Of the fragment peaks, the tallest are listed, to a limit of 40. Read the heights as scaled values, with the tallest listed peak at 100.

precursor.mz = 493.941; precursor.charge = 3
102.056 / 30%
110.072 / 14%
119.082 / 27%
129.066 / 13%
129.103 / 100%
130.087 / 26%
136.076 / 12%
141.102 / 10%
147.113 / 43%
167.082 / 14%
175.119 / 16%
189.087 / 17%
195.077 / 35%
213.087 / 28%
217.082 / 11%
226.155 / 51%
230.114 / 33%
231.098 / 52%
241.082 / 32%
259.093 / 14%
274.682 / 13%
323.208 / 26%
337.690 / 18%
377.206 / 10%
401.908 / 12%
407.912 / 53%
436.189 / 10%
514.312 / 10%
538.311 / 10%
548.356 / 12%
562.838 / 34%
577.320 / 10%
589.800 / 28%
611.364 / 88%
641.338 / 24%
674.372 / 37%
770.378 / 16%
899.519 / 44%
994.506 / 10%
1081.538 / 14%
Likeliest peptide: EEPPKPKPTVTEK - 0.99
Mods: none
Neutral mass: 1478.801 Da
Order not fixed by the main ion series: P6-K7, T9-V10, T11-E12
Labelled peaks:
129.103 y1-H2O
611.364 y11++
407.912 y11+++
231.098 a2
226.155 int. PK
899.519 y8
147.113 y1
674.372 y6
562.838 y10++
241.082 b2-H2O
102.056 a1
130.087 y1-NH3
323.208 int. PPK
337.690 y6++
259.093 b2
548.356 int. PPKPK
577.320 y5
377.206 y3
514.312 y9++

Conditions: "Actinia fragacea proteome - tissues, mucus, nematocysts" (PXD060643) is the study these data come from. Sample origin: Actinia fragacea. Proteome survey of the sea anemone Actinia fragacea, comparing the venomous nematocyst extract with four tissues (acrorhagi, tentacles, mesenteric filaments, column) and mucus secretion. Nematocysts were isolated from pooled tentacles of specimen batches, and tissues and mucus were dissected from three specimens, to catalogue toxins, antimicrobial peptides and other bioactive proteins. For digestion, trypsin was used. Which instrument and fragmentation? Q Exactive HF and HCD.